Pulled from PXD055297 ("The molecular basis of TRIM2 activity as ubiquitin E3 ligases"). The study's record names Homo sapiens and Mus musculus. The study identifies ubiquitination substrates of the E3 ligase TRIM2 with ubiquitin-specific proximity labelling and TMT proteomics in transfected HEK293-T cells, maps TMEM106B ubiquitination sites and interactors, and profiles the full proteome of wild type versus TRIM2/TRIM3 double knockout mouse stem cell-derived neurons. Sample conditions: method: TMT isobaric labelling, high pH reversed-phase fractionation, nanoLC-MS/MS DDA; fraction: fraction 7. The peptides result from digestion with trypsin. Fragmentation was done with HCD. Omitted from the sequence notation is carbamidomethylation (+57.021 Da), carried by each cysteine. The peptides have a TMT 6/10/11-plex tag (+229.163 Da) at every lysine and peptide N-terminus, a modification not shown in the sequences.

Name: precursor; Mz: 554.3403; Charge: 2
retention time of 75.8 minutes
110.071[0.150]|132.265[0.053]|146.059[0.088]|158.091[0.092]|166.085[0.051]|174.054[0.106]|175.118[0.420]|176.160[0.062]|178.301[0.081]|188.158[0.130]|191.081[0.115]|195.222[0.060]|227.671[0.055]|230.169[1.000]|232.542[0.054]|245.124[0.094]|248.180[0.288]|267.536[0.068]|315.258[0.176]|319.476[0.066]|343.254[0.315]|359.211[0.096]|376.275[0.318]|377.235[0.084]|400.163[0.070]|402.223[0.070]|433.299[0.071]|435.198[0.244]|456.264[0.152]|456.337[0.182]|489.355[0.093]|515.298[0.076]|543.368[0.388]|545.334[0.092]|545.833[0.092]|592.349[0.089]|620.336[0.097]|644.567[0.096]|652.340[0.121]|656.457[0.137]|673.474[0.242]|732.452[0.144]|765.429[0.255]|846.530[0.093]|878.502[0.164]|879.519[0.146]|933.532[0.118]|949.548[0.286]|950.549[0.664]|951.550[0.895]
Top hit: LISIW(+3.99)SR, 90%
Error: +0.9 ppm
Matched intensity: 41%
Backbone bonds with an ion: 6 of 6
Neutral mass: 1106.666 Da
Interpreted peaks: y1-17 at 158.091, y1 at 175.118, tag ion at 230.169, y2-17 at 245.124, a1 at 315.258, b1 at 343.254, y3-17 at 435.198, b2 at 456.337, b3 at 543.368, p-18^2 at 545.334, p-17^2 at 545.833, y5 at 652.340, b4 at 656.457, y6 at 765.429, b5 at 846.530